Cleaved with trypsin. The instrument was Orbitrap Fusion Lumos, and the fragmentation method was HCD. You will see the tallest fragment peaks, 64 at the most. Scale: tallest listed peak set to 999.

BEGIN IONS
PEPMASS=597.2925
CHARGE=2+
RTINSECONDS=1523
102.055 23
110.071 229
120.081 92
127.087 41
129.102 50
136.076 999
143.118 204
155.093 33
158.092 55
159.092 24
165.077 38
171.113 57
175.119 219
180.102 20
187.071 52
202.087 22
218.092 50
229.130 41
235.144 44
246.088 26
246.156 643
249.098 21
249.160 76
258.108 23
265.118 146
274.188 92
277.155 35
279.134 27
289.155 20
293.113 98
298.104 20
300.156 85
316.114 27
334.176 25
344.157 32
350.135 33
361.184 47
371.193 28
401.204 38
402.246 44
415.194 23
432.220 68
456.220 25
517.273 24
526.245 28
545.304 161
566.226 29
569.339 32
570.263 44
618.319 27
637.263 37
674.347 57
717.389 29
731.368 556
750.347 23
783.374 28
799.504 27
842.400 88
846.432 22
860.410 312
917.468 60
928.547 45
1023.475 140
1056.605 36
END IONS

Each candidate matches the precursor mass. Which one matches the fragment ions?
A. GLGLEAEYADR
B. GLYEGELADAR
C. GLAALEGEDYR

B

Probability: 0.99
Annotated peaks: imm. E at 102.055; imm. Y at 136.076; a2 at 143.118; y1-NH3 at 158.092; b2 at 171.113; y1 at 175.119; internal EG at 187.071; y2-NH3 at 229.130; y2 at 246.156; internal LY-CO at 249.160; internal ADA at 258.108; internal YE-CO at 265.118; internal LY at 277.155; internal YE at 293.113; internal EGE-H2O at 298.104; internal GEL at 300.156; internal EGE at 316.114; b3 at 334.176; y3-NH3 at 344.157; internal YEG at 350.135; y3 at 361.184; internal GELA at 371.193; y4-NH3 at 415.194; y4 at 432.220; y5 at 545.304; y6 at 674.347; y7 at 731.368; y8-H2O at 842.400; y8 at 860.410; y9 at 1023.475